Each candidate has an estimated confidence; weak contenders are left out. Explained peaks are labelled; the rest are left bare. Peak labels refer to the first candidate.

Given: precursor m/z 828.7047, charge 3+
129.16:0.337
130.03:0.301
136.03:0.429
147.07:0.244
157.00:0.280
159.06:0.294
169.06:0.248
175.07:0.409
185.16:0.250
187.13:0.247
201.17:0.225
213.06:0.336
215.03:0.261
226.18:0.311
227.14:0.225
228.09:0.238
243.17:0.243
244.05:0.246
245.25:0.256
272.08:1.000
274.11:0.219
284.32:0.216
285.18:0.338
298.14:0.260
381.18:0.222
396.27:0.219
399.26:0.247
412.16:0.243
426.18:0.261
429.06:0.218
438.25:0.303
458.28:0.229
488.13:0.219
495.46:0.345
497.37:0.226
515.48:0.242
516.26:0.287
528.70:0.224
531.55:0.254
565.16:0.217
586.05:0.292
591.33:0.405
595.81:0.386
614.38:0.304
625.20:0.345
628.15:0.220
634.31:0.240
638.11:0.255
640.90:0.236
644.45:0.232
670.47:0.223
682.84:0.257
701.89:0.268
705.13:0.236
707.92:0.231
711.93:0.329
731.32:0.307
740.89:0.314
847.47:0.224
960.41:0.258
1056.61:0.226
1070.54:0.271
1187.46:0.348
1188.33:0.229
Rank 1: no peptide assigned
Measured neutral mass: 2483.092 Da

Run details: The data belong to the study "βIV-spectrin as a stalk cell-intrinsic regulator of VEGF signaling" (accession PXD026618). Sample species: Mus musculus. Spectra from Orbitrap Fusion Lumos. Expect fragment mass errors of up to 0.5 m/z.